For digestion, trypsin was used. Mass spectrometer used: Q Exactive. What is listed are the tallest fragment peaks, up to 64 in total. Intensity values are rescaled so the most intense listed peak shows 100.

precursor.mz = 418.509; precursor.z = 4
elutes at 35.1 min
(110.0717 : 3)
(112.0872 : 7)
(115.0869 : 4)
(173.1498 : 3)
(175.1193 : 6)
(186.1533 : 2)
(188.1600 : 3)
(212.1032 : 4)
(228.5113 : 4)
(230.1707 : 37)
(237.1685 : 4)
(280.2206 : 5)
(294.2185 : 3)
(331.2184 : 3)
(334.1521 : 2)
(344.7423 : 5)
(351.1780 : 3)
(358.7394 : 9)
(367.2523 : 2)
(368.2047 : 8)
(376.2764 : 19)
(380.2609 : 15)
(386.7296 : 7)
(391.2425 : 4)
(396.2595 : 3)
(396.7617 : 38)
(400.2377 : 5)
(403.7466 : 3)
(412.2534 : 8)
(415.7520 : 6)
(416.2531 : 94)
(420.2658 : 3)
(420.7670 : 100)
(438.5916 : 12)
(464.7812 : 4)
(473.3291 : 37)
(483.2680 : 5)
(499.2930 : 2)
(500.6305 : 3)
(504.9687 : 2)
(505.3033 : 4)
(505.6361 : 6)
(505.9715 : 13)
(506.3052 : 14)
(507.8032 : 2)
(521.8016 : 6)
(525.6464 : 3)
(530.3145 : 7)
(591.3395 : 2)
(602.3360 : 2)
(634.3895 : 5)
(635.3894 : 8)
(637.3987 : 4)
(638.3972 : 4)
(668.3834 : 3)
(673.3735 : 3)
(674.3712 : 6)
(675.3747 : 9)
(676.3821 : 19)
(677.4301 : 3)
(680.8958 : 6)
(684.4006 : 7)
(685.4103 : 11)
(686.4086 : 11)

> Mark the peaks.
mz,ion
376.2764,y1+ +K[TMT6plex]
473.3291,y2+ +P
237.1685,y2++
420.7670,y5++ +PNR
294.2185,b1++ +[TMT6plex]-K[TMT6plex]
358.7394,b2++ +E
416.2531,b3++ +D
464.7812,b4++ +P
521.8016,b5++ +N
400.2377,b6+++ +R
412.2534,y5-NH3++
591.3395,b6-NH3++
212.1032,internal PN
368.2047,internal PNR
112.0872,immonium R-NH3
230.1707,tag ion

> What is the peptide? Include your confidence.
[TMT6plex]-K[TMT6plex]EDPNRPK[TMT6plex] (99%)

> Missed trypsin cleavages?
1 missed: after K1.

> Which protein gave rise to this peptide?
Citrate/oxoglutarate carrier protein (YHM2, Q04013), residues 246 to 253.

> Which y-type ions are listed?
y1, y2 and y5.

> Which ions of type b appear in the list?
b1, b2, b3, b4, b5 and b6.